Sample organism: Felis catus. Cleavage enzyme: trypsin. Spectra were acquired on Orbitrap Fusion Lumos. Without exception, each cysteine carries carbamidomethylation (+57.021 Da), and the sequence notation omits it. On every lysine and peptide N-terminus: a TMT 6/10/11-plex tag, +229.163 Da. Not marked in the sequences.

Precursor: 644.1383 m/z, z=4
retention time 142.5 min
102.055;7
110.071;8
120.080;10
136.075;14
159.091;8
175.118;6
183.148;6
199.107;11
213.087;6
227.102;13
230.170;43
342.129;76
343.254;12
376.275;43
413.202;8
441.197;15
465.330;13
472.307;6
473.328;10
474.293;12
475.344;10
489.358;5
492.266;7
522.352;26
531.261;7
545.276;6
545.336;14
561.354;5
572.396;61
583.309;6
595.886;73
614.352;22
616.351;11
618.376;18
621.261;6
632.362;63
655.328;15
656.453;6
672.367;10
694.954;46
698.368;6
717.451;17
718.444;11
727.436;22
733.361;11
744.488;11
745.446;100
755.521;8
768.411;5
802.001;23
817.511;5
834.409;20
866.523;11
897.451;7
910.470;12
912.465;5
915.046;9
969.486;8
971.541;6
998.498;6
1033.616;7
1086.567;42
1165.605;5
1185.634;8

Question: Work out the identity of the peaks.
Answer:
ion	m/z
b5	745.446
internal-PED	342.129
y6^2	595.886
b4	632.362
y3	572.396
y8^2	694.954
tag ion	230.170
y1	376.275
b8	1086.567
y5^2	522.352
y10^2	802.001
b5-H2O	727.436
b4-H2O	614.352
a5	717.451
internal-PEDV	441.197
b3	545.336
y4^2	465.330
internal-PE	227.102
b2	474.293
b1	343.254
internal-VFNK	718.444
internal-PE-CO	199.107
y11^2	866.523
y9^2	744.488
y2	475.344
Imm-F	120.080
y12^2	915.046
b9	1185.634
Imm-E	102.055
b7	971.541
internal-NK	472.307

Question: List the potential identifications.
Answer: IMASLPEDVVVFNKPVK (confident)